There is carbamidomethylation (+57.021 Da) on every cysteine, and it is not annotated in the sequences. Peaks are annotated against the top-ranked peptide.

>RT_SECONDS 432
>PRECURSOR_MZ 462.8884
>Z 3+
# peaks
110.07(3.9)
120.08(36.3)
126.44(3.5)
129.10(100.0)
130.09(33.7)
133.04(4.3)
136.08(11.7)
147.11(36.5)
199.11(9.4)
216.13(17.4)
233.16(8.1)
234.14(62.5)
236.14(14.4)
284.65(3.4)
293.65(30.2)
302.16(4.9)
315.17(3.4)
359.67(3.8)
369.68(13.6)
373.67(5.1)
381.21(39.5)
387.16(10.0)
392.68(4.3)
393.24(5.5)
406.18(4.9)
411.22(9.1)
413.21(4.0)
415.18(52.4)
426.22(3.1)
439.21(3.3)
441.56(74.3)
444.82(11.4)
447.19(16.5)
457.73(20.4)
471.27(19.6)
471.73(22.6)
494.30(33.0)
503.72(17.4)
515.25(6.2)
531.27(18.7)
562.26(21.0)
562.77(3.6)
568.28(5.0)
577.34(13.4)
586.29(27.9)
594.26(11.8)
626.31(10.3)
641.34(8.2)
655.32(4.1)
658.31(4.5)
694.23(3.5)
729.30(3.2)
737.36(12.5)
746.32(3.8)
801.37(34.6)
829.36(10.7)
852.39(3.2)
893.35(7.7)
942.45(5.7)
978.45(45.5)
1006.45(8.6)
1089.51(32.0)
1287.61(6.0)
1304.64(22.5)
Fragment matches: y1 +K (147.11) | y2 +S (234.14) | y3 +F (381.21) | y4 +L (494.30) | y5 +M[+15.9949] (641.34) | y6 +C (801.37) | y9++ +RDD (594.26) | y10++ +K (658.31) | y10+++ (439.21) | b4 (471.27) | b4++ (236.14) | b5 +D (586.29) | b5++ (293.65) | b6 +C (746.32) | b6++ (373.67) | b7 +M[+15.9949] (893.35) | b7++ (447.19) | b8 +L (1006.45) | b8++ (503.72) | y1-H2O (129.10) | y1-NH3 (130.09) | y2-H2O (216.13) | y5-CH4SO (577.34) | y6-CH4SO (737.36) | y6-NH3++ (392.68) | y7-CH4SO (852.39) | y9-CH4SO++ (562.26) | y10-CH4SO++ (626.31) | b5-H2O (568.28) | b5-H2O++ (284.65) | b6-NH3 (729.30) | b7-CH4SO (829.36) | b8-CH4SO (942.45) | b9-CH4SO (1089.51) | a8 (978.45) | prec-CH4SO+++ (441.56) | int RDD (387.16) | imm F (120.08) | imm C(cam) (133.04)
Leading candidate: AKRDDCM[+15.9949]LFSK - very strong
Mods: oxidation on M7
Monoisotopic mass: 1385.6432 Da
Mass error: +0.2 ppm
Intensity explained: 76%
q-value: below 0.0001
Species: Sordaria macrospora
Observed mass: 1385.643 Da
Order taken from the database: R3-D4

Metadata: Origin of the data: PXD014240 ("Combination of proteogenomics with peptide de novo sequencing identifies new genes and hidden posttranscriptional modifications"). The sample was obtained from Sordaria macrospora. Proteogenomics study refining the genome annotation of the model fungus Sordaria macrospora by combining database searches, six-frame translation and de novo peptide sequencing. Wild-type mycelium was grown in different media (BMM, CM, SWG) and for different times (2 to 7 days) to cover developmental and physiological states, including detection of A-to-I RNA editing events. Sample details: strain: R19027 (wild type); genotype: wild type; genome: PRJNA391581; material: mycelium; time: 7 days; medium: BMM liquid medium; method: trypsin digestion, pH 8. The digestion used trypsin.